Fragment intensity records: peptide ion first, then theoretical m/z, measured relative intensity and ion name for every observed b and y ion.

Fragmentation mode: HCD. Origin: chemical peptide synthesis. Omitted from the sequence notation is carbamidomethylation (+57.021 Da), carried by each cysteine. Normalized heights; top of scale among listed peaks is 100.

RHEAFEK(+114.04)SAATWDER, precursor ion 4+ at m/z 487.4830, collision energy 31
1. {147.59, 6} (b2²⁺)
2. {175.12, 27} (y1)
3. {212.11, 31} (b3²⁺)
4. {247.63, 42} (b4²⁺)
5. {294.17, 25} (b2)
6. {303.14, 7} (y4²⁺)
7. {304.16, 100} (y2)
8. {321.16, 13} (b5²⁺)
9. {353.66, 8} (y5²⁺)
10. {385.68, 17} (b6²⁺)
11. {390.86, 4} (b9³⁺)
12. {414.54, 5} (b10³⁺)
13. {419.19, 95} (y3)
14. {423.21, 54} (b3)
15. {448.22, 4} (b11³⁺)
16. {494.25, 61} (b4)
17. {506.75, 9} (b7²⁺)
18. {550.27, 13} (b8²⁺)
19. {585.79, 13} (b9²⁺)
20. {589.28, 10} (y9²⁺)
21. {605.27, 98} (y4)
22. {621.30, 18} (b10²⁺)
23. {641.32, 32} (b5)
24. {653.80, 6} (y10²⁺)
25. {671.83, 10} (b11²⁺)
26. {706.32, 71} (y5)
27. {727.34, 4} (y11²⁺)
28. {770.36, 34} (b6)
29. {777.35, 40} (y6)
30. {848.39, 14} (y7)
31. {935.42, 12} (y8)
32. {1012.50, 3} (b7)

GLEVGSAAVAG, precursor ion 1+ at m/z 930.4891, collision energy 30
1. {171.11, 60} (b2)
2. {300.16, 62} (b3)
3. {399.22, 32} (b4)
4. {614.31, 47} (b7)
5. {685.35, 100} (b8)
6. {784.42, 27} (b9)

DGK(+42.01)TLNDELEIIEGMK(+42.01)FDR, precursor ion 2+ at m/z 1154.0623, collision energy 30
1. {175.12, 29} (y1)
2. {290.15, 9} (y2)
3. {343.16, 87} (b3)
4. {437.21, 31} (y3)
5. {444.21, 49} (b4)
6. {557.29, 13} (b5)
7. {607.32, 32} (y4)
8. {738.36, 12} (y5)
9. {786.36, 6} (b7)
10. {795.38, 78} (y6)
11. {915.41, 5} (b8)
12. {924.42, 74} (y7)
13. {1028.49, 5} (b9)
14. {1037.51, 100} (y8)
15. {1150.59, 59} (y9)
16. {1157.53, 5} (b10)
17. {1270.62, 5} (b11)
18. {1279.64, 59} (y10)
19. {1392.72, 34} (y11)
20. {1521.76, 20} (y12)
21. {1636.79, 18} (y13)
22. {1750.83, 22} (y14)
23. {1863.92, 11} (y15)

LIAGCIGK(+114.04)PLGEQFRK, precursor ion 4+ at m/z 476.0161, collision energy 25
1. {147.11, 3} (y1)
2. {227.18, 19} (b2)
3. {325.52, 1} (y8³⁺)
4. {382.71, 2} (y6²⁺)
5. {425.24, 2} (y10³⁺)
6. {450.28, 1} (y3)
7. {462.93, 1} (y11³⁺)
8. {487.77, 33} (y8²⁺)
9. {515.26, 3} (b5)
10. {516.28, 28} (y12³⁺)
11. {535.28, 18} (y13³⁺)
12. {558.96, 100} (y14³⁺)
13. {578.34, 3} (y4)
14. {596.66, 16} (y15³⁺)
15. {608.84, 9} (y9²⁺)
16. {628.35, 2} (b6)
17. {637.35, 77} (y10²⁺)
18. {685.37, 1} (b7)
19. {693.90, 46} (y11²⁺)
20. {707.38, 2} (y5)
21. {764.40, 10} (y6)
22. {773.91, 13} (y12²⁺)
23. {802.42, 24} (y13²⁺)
24. {837.94, 10} (y14²⁺)
25. {877.49, 2} (y7)
26. {927.51, 1} (b8)
27. {974.54, 13} (y8)

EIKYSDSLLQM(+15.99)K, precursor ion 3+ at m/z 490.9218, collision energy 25
1. {147.11, 2} (y1)
2. {243.13, 2} (b2)
3. {268.15, 18} (y4²⁺)
4. {294.15, 13} (y2)
5. {324.69, 7} (y5²⁺)
6. {368.21, 3} (y6²⁺)
7. {422.21, 26} (y3)
8. {535.29, 100} (y4)
9. {614.82, 8} (y10²⁺)
10. {648.37, 13} (y5)
11. {671.36, 1} (y11²⁺)
12. {735.41, 6} (y6)
13. {736.35, 3} (b6)
14. {823.38, 13} (b7)
15. {936.47, 5} (b8)
16. {937.47, 3} (y8)

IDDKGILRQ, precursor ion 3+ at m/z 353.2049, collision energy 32
1. {147.08, 6} (y1)
2. {303.18, 7} (y2)
3. {357.73, 7} (y6²⁺)
4. {415.25, 5} (y7²⁺)
5. {416.26, 22} (y3)
6. {472.76, 6} (y8²⁺)
7. {529.26, 2} (b5)
8. {529.35, 16} (y4)
9. {586.37, 100} (y5)
10. {714.46, 9} (y6)

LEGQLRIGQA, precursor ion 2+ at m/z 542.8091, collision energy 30
1. {218.11, 5} (y2)
2. {243.13, 45} (b2)
3. {275.14, 4} (y3)
4. {300.16, 6} (b3)
5. {388.22, 3} (y4)
6. {428.21, 6} (b4)
7. {486.27, 4} (y9²⁺)
8. {498.29, 4} (b9²⁺)
9. {544.32, 18} (y5)
10. {657.40, 24} (y6)
11. {697.40, 10} (b6)
12. {810.48, 6} (b7)
13. {842.48, 100} (y8)
14. {867.50, 7} (b8)
15. {971.53, 23} (y9)
16. {995.56, 1} (b9)

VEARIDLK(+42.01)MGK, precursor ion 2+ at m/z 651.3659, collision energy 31
1. {147.11, 53} (y1)
2. {204.13, 70} (y2)
3. {229.12, 12} (b2)
4. {300.16, 3} (b3)
5. {335.17, 57} (y3)
6. {399.23, 4} (b7²⁺)
7. {456.26, 10} (b4)
8. {484.28, 17} (b8²⁺)
9. {505.28, 14} (y4)
10. {537.31, 100} (y9²⁺)
11. {601.83, 7} (y10²⁺)
12. {618.36, 20} (y5)
13. {684.37, 44} (b6)
14. {733.39, 4} (y6)
15. {797.45, 30} (b7)
16. {967.56, 86} (b8)
17. {1073.61, 12} (y9)
18. {1098.60, 52} (b9)
19. {1155.62, 35} (b10)
20. {1202.66, 5} (y10)

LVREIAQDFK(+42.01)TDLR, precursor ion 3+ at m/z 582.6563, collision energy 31
1. {175.12, 11} (y1)
2. {213.16, 2} (b2)
3. {288.20, 100} (y2)
4. {306.20, 2} (b5²⁺)
5. {337.70, 9} (y5²⁺)
6. {369.26, 5} (b3)
7. {403.23, 19} (y3)
8. {405.75, 2} (b7²⁺)
9. {411.23, 13} (y6²⁺)
10. {463.26, 9} (b8²⁺)
11. {468.74, 2} (y7²⁺)
12. {498.30, 13} (b4)
13. {504.28, 90} (y4)
14. {611.39, 34} (b5)
15. {674.38, 87} (y5)
16. {682.42, 52} (b6)
17. {767.40, 11} (y12²⁺)
18. {810.48, 22} (b7)
19. {816.94, 5} (y13²⁺)
20. {821.45, 41} (y6)
21. {925.51, 67} (b8)
22. {936.48, 55} (y7)
23. {1064.54, 6} (y8)
24. {1072.58, 24} (b9)

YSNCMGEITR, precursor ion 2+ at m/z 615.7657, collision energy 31
1. {175.12, 16} (y1)
2. {251.10, 22} (b2)
3. {276.17, 17} (y2)
4. {365.15, 2} (b3)
5. {389.25, 20} (y3)
6. {433.70, 10} (y7²⁺)
7. {490.72, 6} (y8²⁺)
8. {518.29, 10} (y4)
9. {525.18, 6} (b4)
10. {575.31, 100} (y5)
11. {706.36, 79} (y6)
12. {866.39, 61} (y7)
13. {980.43, 63} (y8)
14. {1067.46, 55} (y9)

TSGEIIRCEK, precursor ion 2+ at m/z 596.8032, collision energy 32
1. {147.11, 59} (y1)
2. {189.09, 49} (b2)
3. {246.11, 9} (b3)
4. {276.16, 4} (y2)
5. {375.15, 43} (b4)
6. {409.73, 7} (y6²⁺)
7. {436.19, 13} (y3)
8. {474.25, 15} (y7²⁺)
9. {488.24, 11} (b5)
10. {502.76, 91} (y8²⁺)
11. {546.28, 100} (y9²⁺)
12. {592.29, 38} (y4)
13. {601.32, 4} (b6)
14. {705.37, 65} (y5)
15. {757.42, 11} (b7)
16. {818.46, 61} (y6)
17. {917.45, 6} (b8)
18. {947.50, 17} (y7)
19. {1004.52, 80} (y8)
20. {1046.49, 33} (b9)
21. {1091.55, 19} (y9)

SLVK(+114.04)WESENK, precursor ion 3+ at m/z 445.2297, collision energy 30
1. {147.11, 19} (y1)
2. {201.12, 90} (b2)
3. {239.12, 2} (y4²⁺)
4. {261.16, 54} (y2)
5. {271.67, 3} (b4²⁺)
6. {300.19, 8} (b3)
7. {390.20, 8} (y3)
8. {396.68, 3} (y6²⁺)
9. {429.23, 13} (b6²⁺)
10. {477.23, 84} (y4)
11. {517.75, 36} (y7²⁺)
12. {542.33, 6} (b4)
13. {567.28, 30} (y8²⁺)
14. {606.27, 54} (y5)
15. {792.35, 100} (y6)
16. {1034.49, 13} (y7)

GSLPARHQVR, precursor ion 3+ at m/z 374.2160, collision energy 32
1. {145.06, 2} (b2)
2. {175.12, 7} (y1)
3. {348.21, 1} (y5²⁺)
4. {383.73, 9} (y6²⁺)
5. {402.25, 3} (y3)
6. {432.25, 100} (y7²⁺)
7. {488.79, 11} (y8²⁺)
8. {539.30, 4} (y4)

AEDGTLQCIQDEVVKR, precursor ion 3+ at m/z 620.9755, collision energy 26
1. {175.12, 2} (y1)
2. {201.09, 24} (b2)
3. {303.21, 1} (y2)
4. {316.11, 5} (b3)
5. {402.28, 1} (y3)
6. {437.24, 2} (y7²⁺)
7. {474.18, 1} (b5)
8. {493.79, 2} (y8²⁺)
9. {573.80, 8} (y9²⁺)
10. {630.39, 3} (y5)
11. {637.83, 11} (y10²⁺)
12. {694.37, 19} (y11²⁺)
13. {744.90, 9} (y12²⁺)
14. {745.42, 7} (y6)
15. {773.41, 25} (y13²⁺)
16. {830.92, 100} (y14²⁺)
17. {873.48, 5} (y7)
18. {895.44, 6} (y15²⁺)
19. {986.56, 2} (y8)
20. {1146.59, 4} (y9)
21. {1274.65, 2} (y10)